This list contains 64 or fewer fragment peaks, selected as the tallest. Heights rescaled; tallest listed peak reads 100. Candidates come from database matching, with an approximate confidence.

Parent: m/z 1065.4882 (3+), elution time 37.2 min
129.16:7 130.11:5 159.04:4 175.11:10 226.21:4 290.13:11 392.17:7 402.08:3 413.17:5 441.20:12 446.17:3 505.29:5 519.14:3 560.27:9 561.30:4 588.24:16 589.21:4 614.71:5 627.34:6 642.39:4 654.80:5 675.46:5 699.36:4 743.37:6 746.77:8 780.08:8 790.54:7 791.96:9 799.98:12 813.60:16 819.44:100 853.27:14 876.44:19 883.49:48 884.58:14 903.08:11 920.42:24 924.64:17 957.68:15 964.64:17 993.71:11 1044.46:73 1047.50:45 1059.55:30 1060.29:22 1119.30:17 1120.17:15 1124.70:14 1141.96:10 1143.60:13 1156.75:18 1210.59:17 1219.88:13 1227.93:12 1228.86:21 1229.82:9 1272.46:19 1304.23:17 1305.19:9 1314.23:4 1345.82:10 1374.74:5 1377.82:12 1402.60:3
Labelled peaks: 392.17 y4+, 505.29 y5+, 642.39 y6+, 699.36 y7+, 883.49 y9+, 1374.74 y13+, 799.98 y15++, 957.68 y18++, 1143.60 y22++, 1304.23 y25++, 1377.82 y26++, 441.20 b4+, 588.24 b5+, 675.46 b6+, 1156.75 b21++, 1345.82 b25++, 1402.60 b26++, 129.16 y1-H2O+, 413.17 a4+, 560.27 a5+, 1059.55 precursor-H2O+++, 589.21 b5+ M+1, 884.58 y9+ M+1
What it could be:
#1 TSDHFSSM(ox)GSIDSLDHSSQLYPSGHLSSAK [90%]
PTMs: oxidation on M8
Molecular formula: C134H204N38O51S
Calculated mass: 3193.4258 Da
Precursor mass error: +5.3 ppm
From protein: Protein Shroom2 (Shroom2, A2ALU4)
Protein positions: 168-197
Protein's organism: Mus musculus
Neutral mass: 3193.443 Da
Stretches of unproven order: T1-H4, S7-M8, G9-D12, S13-D15, H16-S17, S18-Y21, P22-S23, S27-K30

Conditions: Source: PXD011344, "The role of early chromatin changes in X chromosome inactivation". The specimen is from Mus musculus. The sample: strain: TX1072 female embryonic stem cell line or derived clone; material: embryonic stem cell nuclear extract; extract: anti-FLAG immunoprecipitation, on-bead digest. The digesting enzyme was trypsin. Fragmentation: HCD; instrument: Orbitrap Fusion. MS2 resolution: low (0.5 m/z tolerance).